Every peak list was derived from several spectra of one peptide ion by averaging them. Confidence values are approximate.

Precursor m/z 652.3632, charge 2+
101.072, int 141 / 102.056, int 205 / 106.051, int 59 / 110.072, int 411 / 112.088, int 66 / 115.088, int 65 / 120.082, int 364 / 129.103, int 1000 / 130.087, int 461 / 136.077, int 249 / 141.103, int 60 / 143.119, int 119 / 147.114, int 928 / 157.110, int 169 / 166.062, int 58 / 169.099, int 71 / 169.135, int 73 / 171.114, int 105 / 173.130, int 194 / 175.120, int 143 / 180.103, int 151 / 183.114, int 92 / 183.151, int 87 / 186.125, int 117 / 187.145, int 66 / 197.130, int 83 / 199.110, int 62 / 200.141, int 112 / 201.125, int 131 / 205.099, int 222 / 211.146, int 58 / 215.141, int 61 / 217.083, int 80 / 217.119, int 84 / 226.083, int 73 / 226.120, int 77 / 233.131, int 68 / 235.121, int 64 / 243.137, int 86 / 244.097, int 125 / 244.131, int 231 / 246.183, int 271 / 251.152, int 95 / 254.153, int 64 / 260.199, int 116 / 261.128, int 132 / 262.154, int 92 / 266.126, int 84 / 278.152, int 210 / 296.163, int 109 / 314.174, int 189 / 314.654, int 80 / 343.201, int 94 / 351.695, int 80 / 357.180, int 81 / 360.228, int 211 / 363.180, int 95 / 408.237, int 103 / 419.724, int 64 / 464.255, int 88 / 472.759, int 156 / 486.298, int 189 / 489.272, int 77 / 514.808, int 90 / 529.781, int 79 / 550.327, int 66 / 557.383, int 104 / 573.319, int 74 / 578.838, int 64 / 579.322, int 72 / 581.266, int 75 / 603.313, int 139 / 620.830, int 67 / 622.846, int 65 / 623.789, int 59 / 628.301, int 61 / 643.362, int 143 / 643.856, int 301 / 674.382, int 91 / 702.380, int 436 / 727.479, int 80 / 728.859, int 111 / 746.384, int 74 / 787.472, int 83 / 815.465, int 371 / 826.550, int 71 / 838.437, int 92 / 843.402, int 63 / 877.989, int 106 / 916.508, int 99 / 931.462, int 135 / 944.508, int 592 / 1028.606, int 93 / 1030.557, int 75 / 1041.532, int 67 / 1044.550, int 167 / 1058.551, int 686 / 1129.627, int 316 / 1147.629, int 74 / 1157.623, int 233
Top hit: RPAMFVLENVK [confident]
Formula: C59H98N16O15S
Calculated mass: 1302.7118 Da
Intensity explained: 55%
Stretches of unproven order: P2-F5
Identified fragments: 147.114 -> y1, 246.183 -> y2, 360.228 -> y3, 489.272 -> y4, 1147.629 -> y10, 603.313 -> b5, 702.380 -> b6, 351.695 -> b6++, 815.465 -> b7, 408.237 -> b7++, 944.508 -> b8, 472.759 -> b8++, 1058.551 -> b9, 529.781 -> b9++, 1157.623 -> b10, 129.103 -> y1-H2O, 130.087 -> y1-NH3, 343.201 -> y3-NH3, 1129.627 -> y10-H2O, 1041.532 -> b9-NH3, 674.382 -> a6, 787.472 -> a7, 916.508 -> a8, 1030.557 -> a9, 643.362 -> parent-H2O++, 643.856 -> parent-NH3++, 141.103 -> int PA-CO, 169.099 -> int PA, 215.141 -> int LE-CO, 226.083 -> int EN-H2O, 243.137 -> int LE, 244.097 -> int EN, 357.180 -> int LEN, 102.056 -> Imm-E, 112.088 -> Imm-R-NH3, 120.082 -> Imm-F

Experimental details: The sample was sourced from Escherichia coli. Fragmentation mode: HCD.